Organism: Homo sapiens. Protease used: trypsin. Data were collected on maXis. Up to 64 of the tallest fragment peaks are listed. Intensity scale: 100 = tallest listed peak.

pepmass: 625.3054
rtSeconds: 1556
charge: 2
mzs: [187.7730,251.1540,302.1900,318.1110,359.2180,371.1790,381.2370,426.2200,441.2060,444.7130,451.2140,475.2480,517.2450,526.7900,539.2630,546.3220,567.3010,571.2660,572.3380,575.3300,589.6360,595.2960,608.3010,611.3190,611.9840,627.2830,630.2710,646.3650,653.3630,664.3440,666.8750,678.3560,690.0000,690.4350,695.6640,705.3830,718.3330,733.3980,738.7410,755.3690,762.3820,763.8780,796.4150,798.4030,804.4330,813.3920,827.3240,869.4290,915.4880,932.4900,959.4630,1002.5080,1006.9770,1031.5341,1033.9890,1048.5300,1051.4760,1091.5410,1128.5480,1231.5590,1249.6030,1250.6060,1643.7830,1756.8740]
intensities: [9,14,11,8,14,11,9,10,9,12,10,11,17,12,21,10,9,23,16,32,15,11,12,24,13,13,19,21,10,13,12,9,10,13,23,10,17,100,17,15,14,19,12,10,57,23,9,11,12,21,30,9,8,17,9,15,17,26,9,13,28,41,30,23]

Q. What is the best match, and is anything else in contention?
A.
- MADQASAWLTR - 99%

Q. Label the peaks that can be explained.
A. 575.3300 y4+, 646.3650 y5+, 733.3980 y6+, 804.4330 y7+, 932.4900 y8+, 318.1110 b3+, 1249.6030 prec+, 1250.6060 prec+ isotope

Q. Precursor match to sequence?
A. We calculate m/z 625.3033, so the error is +3.3 ppm.

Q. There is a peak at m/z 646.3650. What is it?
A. The signal at m/z 646.3650 corresponds to y5+, namely the last 5 residues (AWLTR), charge 1+.